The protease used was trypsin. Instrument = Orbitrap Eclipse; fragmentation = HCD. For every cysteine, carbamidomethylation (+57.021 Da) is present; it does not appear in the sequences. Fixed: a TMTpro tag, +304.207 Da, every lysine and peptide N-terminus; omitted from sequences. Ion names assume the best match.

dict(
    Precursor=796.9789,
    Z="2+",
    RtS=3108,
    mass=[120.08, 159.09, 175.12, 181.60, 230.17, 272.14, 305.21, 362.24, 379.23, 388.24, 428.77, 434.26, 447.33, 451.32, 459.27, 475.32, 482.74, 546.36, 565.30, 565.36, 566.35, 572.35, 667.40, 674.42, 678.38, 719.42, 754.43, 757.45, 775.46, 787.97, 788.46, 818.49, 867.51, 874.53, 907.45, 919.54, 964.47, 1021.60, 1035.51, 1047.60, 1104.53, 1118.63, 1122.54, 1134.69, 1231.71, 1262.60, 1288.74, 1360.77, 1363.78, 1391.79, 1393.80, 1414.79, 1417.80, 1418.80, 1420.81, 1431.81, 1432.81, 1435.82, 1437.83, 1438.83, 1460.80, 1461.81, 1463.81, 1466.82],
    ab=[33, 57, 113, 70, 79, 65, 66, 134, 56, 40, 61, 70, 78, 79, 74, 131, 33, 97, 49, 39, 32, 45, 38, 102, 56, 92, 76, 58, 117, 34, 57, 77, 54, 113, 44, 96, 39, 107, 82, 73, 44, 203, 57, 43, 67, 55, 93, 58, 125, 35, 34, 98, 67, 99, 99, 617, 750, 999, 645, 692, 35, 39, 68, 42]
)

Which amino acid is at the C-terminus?
R, that is, arginine.

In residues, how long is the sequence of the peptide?
Number of residues: 12.

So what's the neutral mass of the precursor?
1591.943 Da [(m/z − 1.00728) × 2].

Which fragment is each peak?
y1 +R (175.12), y4 +GLN (459.27), y5 +L (572.35), y6 +F (719.42), y7 +V (818.49), y8 +T (919.54), y9 +Q (1047.60), y10 +A (1118.63), y11 +I (1231.71), b1 +G (362.24), b2 +I (475.32), b3 +A (546.36), b4 +Q (674.42), b5 +T (775.46), b6 +V (874.53), b7 +F (1021.60), b8 +L (1134.69), y2-17 (272.14), b5-18 (757.45), a2 (447.33), p-18(2+) (787.97), p-17(2+) (788.46), immonium F (120.08), intact tag (305.21)

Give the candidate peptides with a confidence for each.
GIAQTVFLGLNR
Chance of being right: 0.99

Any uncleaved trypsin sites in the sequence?
Count: 0.

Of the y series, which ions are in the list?
y1, y4, y5, y6, y7, y8, y9, y10 and y11.

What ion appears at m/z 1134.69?
mz=1134.69; ion=b8; description=the first 8 residues (GIAQTVFL), charge 1+